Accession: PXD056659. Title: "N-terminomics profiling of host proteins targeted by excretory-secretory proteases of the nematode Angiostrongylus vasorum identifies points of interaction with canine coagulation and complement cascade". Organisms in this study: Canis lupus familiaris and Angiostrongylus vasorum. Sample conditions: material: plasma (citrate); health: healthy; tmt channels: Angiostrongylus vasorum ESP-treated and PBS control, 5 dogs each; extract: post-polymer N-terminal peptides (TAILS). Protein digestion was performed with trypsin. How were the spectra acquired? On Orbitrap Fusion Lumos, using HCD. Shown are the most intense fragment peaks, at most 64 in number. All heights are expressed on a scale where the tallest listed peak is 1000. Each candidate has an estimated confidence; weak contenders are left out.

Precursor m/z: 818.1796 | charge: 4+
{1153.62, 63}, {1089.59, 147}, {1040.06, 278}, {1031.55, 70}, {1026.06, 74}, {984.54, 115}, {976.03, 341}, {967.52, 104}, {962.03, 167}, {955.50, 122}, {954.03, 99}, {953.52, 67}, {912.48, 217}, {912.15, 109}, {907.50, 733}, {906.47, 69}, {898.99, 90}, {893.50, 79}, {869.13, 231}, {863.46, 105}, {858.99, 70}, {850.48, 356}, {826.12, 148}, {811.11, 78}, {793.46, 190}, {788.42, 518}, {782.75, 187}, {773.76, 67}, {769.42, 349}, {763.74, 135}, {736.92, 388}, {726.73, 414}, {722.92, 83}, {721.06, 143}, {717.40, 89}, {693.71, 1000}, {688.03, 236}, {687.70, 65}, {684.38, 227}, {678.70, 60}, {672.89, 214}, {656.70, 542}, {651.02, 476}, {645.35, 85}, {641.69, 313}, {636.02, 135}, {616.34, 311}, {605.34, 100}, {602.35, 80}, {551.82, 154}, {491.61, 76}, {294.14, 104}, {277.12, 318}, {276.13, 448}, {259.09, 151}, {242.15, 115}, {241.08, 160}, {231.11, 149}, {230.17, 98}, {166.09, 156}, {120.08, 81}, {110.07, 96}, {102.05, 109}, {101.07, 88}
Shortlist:
1. [TMT6plex]-SGFK[TMT6plex]SHELQLNNHQVQGLEEELQF 99%
PTMs: a TMT 6/10/11-plex tag on the N-terminus and a TMT 6/10/11-plex tag on K4 | Chemical formula: C139[13C]8H227N37[15N]2O45 | Theoretical neutral mass: 3268.6882 Da | Intensity explained: 71% | Bond coverage: 17 of 23 | Peptide ends: one end was not made by the enzyme | Residues the ladder does not order: S1-H6, E21-L22
Assignments:
166.09,y1+
294.14,y2+
551.82,b6++
616.34,b7++
672.89,b8++
736.92,b9++
491.61,b9+++
793.46,b10++
850.48,b11++
907.50,b12++
605.34,b12+++
976.03,b13++
651.02,b13+++
1040.06,b14++
693.71,b14+++
1089.59,b15++
726.73,b15+++
1153.62,b16++
769.42,b16+++
788.42,b17+++
826.12,b18+++
869.13,b19+++
912.15,b20+++
276.13,y2-H2O+
277.12,y2-NH3+
898.99,b12-NH3++
967.52,b13-NH3++
1031.55,b14-NH3++
241.08,int(EE-H2O)
242.15,int(LQ)
259.09,int(EE)
101.07,imm Q
102.05,imm E
110.07,imm H
120.08,imm F
230.17,intact tag
912.48,b20+++ isotope